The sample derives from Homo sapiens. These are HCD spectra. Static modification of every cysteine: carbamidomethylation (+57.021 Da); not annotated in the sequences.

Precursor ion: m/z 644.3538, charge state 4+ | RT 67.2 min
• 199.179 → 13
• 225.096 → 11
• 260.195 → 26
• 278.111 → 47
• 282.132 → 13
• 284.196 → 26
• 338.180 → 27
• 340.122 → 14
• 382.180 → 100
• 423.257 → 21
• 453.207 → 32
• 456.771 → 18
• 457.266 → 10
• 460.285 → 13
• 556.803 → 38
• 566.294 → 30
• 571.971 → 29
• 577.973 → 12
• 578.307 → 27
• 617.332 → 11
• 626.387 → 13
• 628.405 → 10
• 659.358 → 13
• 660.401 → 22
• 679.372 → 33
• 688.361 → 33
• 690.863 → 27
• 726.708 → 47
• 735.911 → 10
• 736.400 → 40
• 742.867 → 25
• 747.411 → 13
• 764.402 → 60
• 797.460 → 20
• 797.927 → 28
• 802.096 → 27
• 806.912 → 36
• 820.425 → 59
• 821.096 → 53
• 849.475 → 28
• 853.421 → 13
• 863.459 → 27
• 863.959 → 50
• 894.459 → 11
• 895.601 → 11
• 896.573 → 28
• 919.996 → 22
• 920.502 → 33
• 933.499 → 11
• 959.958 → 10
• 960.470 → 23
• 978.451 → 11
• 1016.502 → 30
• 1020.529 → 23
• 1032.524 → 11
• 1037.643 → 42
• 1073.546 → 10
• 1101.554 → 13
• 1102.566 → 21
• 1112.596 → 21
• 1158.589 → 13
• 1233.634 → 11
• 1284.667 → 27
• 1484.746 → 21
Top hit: LGLLDSHLIKEAGDAESRVFYLK
Probability correct: 99%
Elemental formula: C117H188N30O35 | Monoisotopic mass: 2573.3853 Da | Error: +0.3 ppm | Matched intensity: 49% | Bonds covered: 15 of 22 | Protein: 14-3-3 protein sigma (SFN, P31947) | Residues: 100-122 | Organism: Homo sapiens | Order not shown by the fragments: E11-A12, G13-D14, A15-E16, S17-F20, L22-K23
What each peak is:
- 260.20: y2
- 284.20: b3
- 338.18: SHL internal
- 340.12: DSH internal
- 423.26: y3
- 453.21: LDSH internal
- 456.77: y7++
- 556.80: y9++
- 659.36: y17+++
- 688.36: y18+++
- 726.71: y19+++
- 736.40: b7
- 742.87: y13++
- 764.40: y20+++
- 797.93: y14-H2O++
- 802.10: y21+++
- 806.91: y14++
- 821.10: y22+++
- 849.48: b8
- 863.46: y15++
- 863.96: y15++ isotope
- 920.00: y16++
- 920.50: y16++ isotope
- 1112.60: y9
- 1284.67: y11
- 1484.75: y13